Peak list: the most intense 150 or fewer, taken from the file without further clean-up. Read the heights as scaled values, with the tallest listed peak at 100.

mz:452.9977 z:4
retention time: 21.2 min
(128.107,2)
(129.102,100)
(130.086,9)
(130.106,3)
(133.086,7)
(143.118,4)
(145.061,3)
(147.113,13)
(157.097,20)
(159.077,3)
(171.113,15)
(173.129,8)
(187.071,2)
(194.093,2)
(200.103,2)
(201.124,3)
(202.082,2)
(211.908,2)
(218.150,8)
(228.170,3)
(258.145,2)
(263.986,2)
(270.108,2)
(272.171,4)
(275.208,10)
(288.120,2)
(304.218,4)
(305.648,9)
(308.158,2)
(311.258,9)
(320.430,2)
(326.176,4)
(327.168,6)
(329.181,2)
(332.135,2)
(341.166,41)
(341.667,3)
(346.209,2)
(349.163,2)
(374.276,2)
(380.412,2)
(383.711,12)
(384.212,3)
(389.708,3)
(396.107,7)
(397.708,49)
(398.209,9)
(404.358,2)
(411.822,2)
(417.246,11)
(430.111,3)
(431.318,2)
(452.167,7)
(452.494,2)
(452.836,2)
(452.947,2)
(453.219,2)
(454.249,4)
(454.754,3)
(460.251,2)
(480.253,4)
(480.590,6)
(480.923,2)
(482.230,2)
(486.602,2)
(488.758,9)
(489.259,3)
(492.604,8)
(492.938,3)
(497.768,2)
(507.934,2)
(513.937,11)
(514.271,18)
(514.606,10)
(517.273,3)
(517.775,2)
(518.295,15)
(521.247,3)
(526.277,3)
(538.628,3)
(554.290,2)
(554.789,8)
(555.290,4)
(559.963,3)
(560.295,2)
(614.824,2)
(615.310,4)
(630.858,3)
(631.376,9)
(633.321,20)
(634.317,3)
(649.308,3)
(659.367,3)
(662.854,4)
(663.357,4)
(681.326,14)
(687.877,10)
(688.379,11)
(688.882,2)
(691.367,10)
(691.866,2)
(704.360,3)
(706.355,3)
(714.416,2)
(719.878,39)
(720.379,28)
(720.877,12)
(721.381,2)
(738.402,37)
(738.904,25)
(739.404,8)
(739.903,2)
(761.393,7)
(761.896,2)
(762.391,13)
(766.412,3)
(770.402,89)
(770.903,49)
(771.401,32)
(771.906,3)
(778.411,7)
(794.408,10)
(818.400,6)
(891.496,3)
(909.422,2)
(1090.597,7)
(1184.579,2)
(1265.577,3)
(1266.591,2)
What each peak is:
m/z 129.102: y1-H2O
m/z 130.086: y1-NH3
m/z 130.106: y1-H2O isotope
m/z 143.118: a2
m/z 147.113: y1
m/z 171.113: b2
m/z 258.145: internal-GVT
m/z 275.208: y2
m/z 349.163: internal-GGPH
m/z 374.276: y3
m/z 389.708: y6 2+
m/z 480.253: y13 3+
m/z 480.590: y13 3+ isotope
m/z 480.923: y13 3+ 2nd isotope
m/z 513.937: y14 3+
m/z 514.271: y14 3+ isotope
m/z 514.606: y14 3+ 2nd isotope
m/z 630.858: y11-CH4SO 2+
m/z 631.376: y5
m/z 659.367: y12-CH4SO 2+
m/z 662.854: y11 2+
m/z 663.357: y11 2+ isotope
m/z 687.877: y13-CH4SO 2+
m/z 688.379: y13-CH4SO 2+ isotope
m/z 688.882: y13-CH4SO 2+ 2nd isotope
m/z 691.367: y12 2+
m/z 691.866: y12 2+ isotope
m/z 714.416: y6-CH4SO
m/z 719.878: y13 2+
m/z 720.379: y13 2+ isotope
m/z 720.877: y13 2+ 2nd isotope
m/z 721.381: y13 2+ 3rd isotope
m/z 738.402: y14-CH4SO 2+
m/z 738.904: y14-CH4SO 2+ isotope
m/z 739.404: y14-CH4SO 2+ 2nd isotope
m/z 739.903: y14-CH4SO 2+ 3rd isotope
m/z 761.393: y6-NH3
m/z 770.402: y14 2+
m/z 770.903: y14 2+ isotope
m/z 771.401: y14 2+ 2nd isotope
m/z 771.906: y14 2+ 3rd isotope
m/z 778.411: y6
m/z 891.496: y7
m/z 1090.597: y9
Ranked matches:
#1 IGVTGGPHAQIM(+15.99)EQVKK	confident
PTMs: oxidation on M12 | Precursor error: +0.1 ppm | Share of listed intensity explained: 57% | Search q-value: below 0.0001 | Source protein: Lipoprotein (H16_A0813, Q0KDG1) | Location: 32-48 | Species: Cupriavidus necator | Stretches of unproven order: I1-G2, P7-H8, A9-Q10, E13-Q14
Apparently also in the isolation window: RMGHAGALISGGADTAQAK/4 at m/z 453.73, with y2 218.150, y3 346.209, y4 417.246, b4 482.230, y5 518.295, y6 633.321, b7 681.326, y7 704.360, b8 794.408, y9 818.400

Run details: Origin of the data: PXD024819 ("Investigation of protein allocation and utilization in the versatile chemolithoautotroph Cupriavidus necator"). The sample was taken from Cupriavidus necator H16. The sample: strain: H16 (DSM 428); genome: GCA_000009285.2; material: whole cells; setting: chemostat steady state; medium: minimal medium, ammonium limitation (fructose carbon source); dilution rate: 0.20 per hour. Digestion protease: trypsin. Instrument: Q Exactive HF, HCD.